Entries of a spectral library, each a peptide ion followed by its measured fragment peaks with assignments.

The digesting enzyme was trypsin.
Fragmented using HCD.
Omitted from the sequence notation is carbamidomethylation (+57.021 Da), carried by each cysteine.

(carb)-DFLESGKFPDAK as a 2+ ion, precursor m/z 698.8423
  798.450 = 100
  306.108 = 98 "b2"
  849.445 = 85 "y8"
  978.487 = 83 "y9"
  430.229 = 69 "y4"
  912.492 = 67
  218.150 = 65 "y2"
  559.323 = 62
  419.192 = 37 "b3"
  353.182 = 34
  762.413 = 31 "y7"
  371.192 = 30
  802.372 = 30 "b7-H2O"
  986.492 = 30
  215.139 = 30 "int LE-CO"
  900.441 = 29
  129.102 = 28 "y1-H2O"
  577.297 = 26 "y5"
  147.113 = 24 "y1"
  1025.576 = 24
  244.165 = 24
  1091.571 = 23 "y10"
  555.292 = 22
  960.477 = 21 "y9-H2O"
  325.187 = 21
  243.134 = 20 "int LE"
  619.824 = 20 "y11(2+)"
  178.319 = 19
  677.337 = 18
  915.456 = 18
  300.155 = 18
  130.086 = 18 "y1-NH3"
  884.457 = 18
  1153.633 = 17
  1179.529 = 16 "b10"
  225.123 = 15 "int LE-H2O"
  967.450 = 15 "b8"
  1196.629 = 14
  701.324 = 14
  282.145 = 13
Probability correct: 85%

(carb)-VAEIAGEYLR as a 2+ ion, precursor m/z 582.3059
  708.366 = 100 "y6"
  637.329 = 69 "y5"
  178.318 = 64
  343.161 = 53 "b3"
  821.450 = 46 "y7"
  1021.529 = 39 "y9"
  214.118 = 35 "b2"
  143.081 = 27 "b1"
  201.087 = 23 "int AE"
  689.418 = 21
  950.492 = 20 "y8"
  115.086 = 19 "a1"
  157.133 = 17 "int IA-CO"
  185.128 = 15 "int IA"
  175.119 = 14 "y1"
  588.370 = 13
  456.245 = 13 "b4"
  120.081 = 9
  451.265 = 9 "y3"
  300.155 = 9
  802.502 = 8
  171.113 = 8
  148.507 = 8
  659.361 = 8
  298.212 = 7
  185.164 = 7
  388.255 = 6
  129.102 = 6
  218.149 = 5
  147.112 = 5
  215.138 = 5
  314.171 = 5 "int AEI"
  315.166 = 5 "a3"
  132.102 = 5
  213.159 = 5
  136.075 = 4 "imm(Y)"
  580.308 = 4 "y4"
  501.339 = 4
  288.203 = 4 "y2"
  143.118 = 4
Probability correct: 90%

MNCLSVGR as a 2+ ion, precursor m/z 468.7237
  418.240 = 100 "y4"
  691.355 = 87 "y6"
  531.324 = 62 "y5"
  805.397 = 52 "y7"
  104.053 = 51 "imm(M)"
  447.748 = 29
  288.202 = 29
  391.206 = 26
  178.319 = 25
  246.090 = 24 "b2"
  232.140 = 24 "y2"
  175.118 = 20 "y1"
  201.069 = 20
  129.102 = 19
  414.209 = 18
  781.406 = 17
  788.371 = 17 "y7-NH3"
  539.304 = 16
  406.121 = 14 "b3"
  331.208 = 14 "y3"
  229.064 = 13 "b2-NH3"
  133.043 = 13 "imm(C(cam))"
  589.330 = 12
  660.366 = 12
  402.245 = 11
  395.101 = 11
  676.326 = 11
  513.278 = 10
  275.080 = 9 "int NC"
  270.156 = 9
  584.314 = 9
  383.174 = 9
  148.508 = 8
  110.071 = 8
  215.113 = 8 "y2-NH3"
  180.101 = 8
  416.224 = 8
  315.112 = 8
  485.283 = 7
  246.127 = 7
Probability correct: 99%